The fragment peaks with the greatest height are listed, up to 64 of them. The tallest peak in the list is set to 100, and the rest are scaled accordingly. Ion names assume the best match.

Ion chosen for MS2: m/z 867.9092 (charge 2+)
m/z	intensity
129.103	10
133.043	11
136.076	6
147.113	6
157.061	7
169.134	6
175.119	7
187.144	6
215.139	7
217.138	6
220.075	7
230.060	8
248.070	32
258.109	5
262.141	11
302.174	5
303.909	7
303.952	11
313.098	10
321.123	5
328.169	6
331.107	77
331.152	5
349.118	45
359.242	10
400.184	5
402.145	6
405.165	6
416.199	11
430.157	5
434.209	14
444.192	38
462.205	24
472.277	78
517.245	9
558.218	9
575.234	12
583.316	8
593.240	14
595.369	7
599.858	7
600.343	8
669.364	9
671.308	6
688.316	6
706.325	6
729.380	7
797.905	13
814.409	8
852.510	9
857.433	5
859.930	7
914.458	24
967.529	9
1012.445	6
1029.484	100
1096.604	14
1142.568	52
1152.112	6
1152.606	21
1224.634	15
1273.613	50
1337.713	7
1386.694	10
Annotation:
y1-H2O: 129.103
a1: 133.043
y1: 147.113
internal TI-CO: 187.144
internal TI: 215.139
a2: 220.075
b2-H2O: 230.060
b2: 248.070
internal QE: 258.109
y2: 262.141
internal STI: 302.174
a3: 321.123
b3-H2O: 331.107
b3: 349.118
internal N(+0.98)GQE: 430.157
a4: 434.209
b4-H2O: 444.192
b4: 462.205
y4: 472.277
b5-H2O: 575.234
y5-NH3: 583.316
b5: 593.240
y5: 600.343
b6-H2O: 688.316
b6: 706.325
y6: 729.380
y7: 857.433
y8: 914.458
y9: 1029.484
y10: 1142.568
y11: 1273.613
y12: 1386.694
Hits:
1) C(+57.02)STIMIN(+0.98)GQEQPLDK	99%
Calculated monoisotopic mass: 1733.7964 Da
Error: +4.3 ppm
Matched intensity: 72%
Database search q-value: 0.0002
From protein: Potassium-transporting ATPase alpha chain 2 (Atp12a, Q9Z1W8)
Protein positions: 529-543
Organism: Mus musculus
Order taken from the database: C1-S2, P12-L13

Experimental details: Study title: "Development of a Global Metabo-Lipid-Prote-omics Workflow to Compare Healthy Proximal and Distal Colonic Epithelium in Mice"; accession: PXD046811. Sample species: Mus musculus. The sample: genotype: wild type; health: healthy. The protein sample was treated with trypsin for digestion. Tandem mass spectra were obtained on Q Exactive HF-X by means of HCD fragmentation.